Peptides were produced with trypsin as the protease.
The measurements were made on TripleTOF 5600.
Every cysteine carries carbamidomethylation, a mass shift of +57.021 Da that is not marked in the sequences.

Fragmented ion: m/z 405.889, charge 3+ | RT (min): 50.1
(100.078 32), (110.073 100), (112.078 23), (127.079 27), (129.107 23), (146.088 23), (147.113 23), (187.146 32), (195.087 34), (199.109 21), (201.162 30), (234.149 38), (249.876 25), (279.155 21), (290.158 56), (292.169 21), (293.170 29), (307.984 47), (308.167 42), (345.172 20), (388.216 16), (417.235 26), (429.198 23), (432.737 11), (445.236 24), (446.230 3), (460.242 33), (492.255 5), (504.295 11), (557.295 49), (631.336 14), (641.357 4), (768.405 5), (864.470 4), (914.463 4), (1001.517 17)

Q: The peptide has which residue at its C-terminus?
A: K, lysine.

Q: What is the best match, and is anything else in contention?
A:
* TLHGLHPPESK (0.99)

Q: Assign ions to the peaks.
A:
110.073  immonium H
147.113  y1
187.146  a2
195.087  int HG
234.149  y2
279.155  y5²⁺
345.172  y3-H2O
432.737  y8²⁺
445.236  int HGLH
460.242  y4
492.255  y9-H2O²⁺
504.295  b5-H2O
557.295  y5
641.357  b6-H2O
864.470  y8
1001.517  y9

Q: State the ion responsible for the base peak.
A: The peak at m/z 110.073 is immonium H: the immonium ion of histidine.

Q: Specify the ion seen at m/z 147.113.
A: For m/z 147.113, the assignment is y1: the last residue (K), charge 1+.

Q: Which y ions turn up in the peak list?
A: y1, y2, y4, y5, y8 and y9.